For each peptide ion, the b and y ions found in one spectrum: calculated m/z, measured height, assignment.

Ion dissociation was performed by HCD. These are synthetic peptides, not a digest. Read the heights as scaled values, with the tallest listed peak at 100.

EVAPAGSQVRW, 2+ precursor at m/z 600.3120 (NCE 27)
205.097[1] <y_1>
229.118[15] <b_2>
300.155[6] <b_3>
338.182[1] <y_5^2+>
361.198[3] <y_2>
366.693[1] <y_6^2+>
397.208[1] <b_4>
402.212[1] <y_7^2+>
450.738[100] <y_8^2+>
460.267[2] <y_3>
468.245[1] <b_5>
486.257[33] <y_9^2+>
498.267[1] <b_10^2+>
525.267[1] <b_6>
535.791[1] <y_10^2+>
588.325[2] <y_4>
612.299[1] <b_7>
675.357[3] <y_5>
732.379[12] <y_6>
740.357[1] <b_8>
803.416[8] <y_7>
839.426[1] <b_9>
900.469[30] <y_8>
971.506[8] <y_9>
995.527[1] <b_10>
1070.574[1] <y_10>

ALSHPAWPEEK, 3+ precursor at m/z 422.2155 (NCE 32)
147.113[12] <y_1>
185.128[9] <b_2>
251.629[9] <y_4^2+>
272.160[1] <b_3>
276.155[28] <y_2>
405.198[6] <y_3>
409.219[5] <b_4>
428.714[7] <y_7^2+>
497.243[5] <y_8^2+>
502.251[100] <y_4>
506.272[6] <b_5>
540.759[3] <y_9^2+>
577.309[7] <b_6>
597.301[1] <y_10^2+>
688.330[16] <y_5>
759.367[8] <y_6>
763.389[1] <b_7>
856.420[65] <y_7>

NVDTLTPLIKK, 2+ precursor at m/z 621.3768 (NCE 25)
147.113[5] <y_1>
214.119[50] <b_2>
275.208[10] <y_2>
329.146[12] <b_3>
388.292[2] <y_3>
406.784[1] <y_7^2+>
430.193[11] <b_4>
457.308[2] <y_8^2+>
501.376[1] <y_4>
514.821[23] <y_9^2+>
543.277[3] <b_5>
564.355[14] <y_10^2+>
598.429[22] <y_5>
644.325[7] <b_6>
699.476[27] <y_6>
812.560[17] <y_7>
854.462[1] <b_8>
913.608[23] <y_8>
967.546[3] <b_9>
1028.635[100] <y_9>
1095.641[1] <b_10>
1127.703[1] <y_10>